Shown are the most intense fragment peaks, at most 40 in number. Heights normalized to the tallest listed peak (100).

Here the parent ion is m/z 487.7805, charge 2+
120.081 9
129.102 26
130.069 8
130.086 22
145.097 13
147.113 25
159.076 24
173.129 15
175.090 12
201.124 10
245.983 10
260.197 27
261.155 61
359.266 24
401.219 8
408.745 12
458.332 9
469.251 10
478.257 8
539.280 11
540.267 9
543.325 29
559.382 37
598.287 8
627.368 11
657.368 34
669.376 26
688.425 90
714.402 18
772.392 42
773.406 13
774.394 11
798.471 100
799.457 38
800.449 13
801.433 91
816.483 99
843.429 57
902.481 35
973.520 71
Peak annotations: 147.11 (y1+ +K), 260.20 (y2+ +L), 359.27 (y3+ +V), 458.33 (y4+ +V), 559.38 (y5+ +T), 688.43 (y6+ +E), 816.48 (y7+ +Q), 408.75 (y7++), 159.08 (b2+ +SA), 129.10 (y1-H2O+), 130.09 (y1-NH3+), 798.47 (y7-H2O+), 799.46 (y7-NH3+), 598.29 (b6-H2O+), 173.13 (internal TV-CO), 201.12 (internal TV)
Proposed peptides:
* SAQETVVLK (prob. 0.99)
PTMs: none
Elemental formula: C42H75N11O15
Calculated mass: 973.5444 Da
Precursor mass error: +2.1 ppm
Intensity explained: 48%
Bonds covered: 7 of 8
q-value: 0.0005
Observed mass: 973.546 Da

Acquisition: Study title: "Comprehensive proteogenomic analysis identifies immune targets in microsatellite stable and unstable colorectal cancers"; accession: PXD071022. The biological material was derived from Homo sapiens. Sample details: material: primary tumor tissue (colon); clinical group: gastrointestinal stromal tumor; extract: HLA class I peptides (W6/32 immunoprecipitation). The spectra come from peptides that were not subjected to protease digestion. Acquired on Orbitrap Ascend.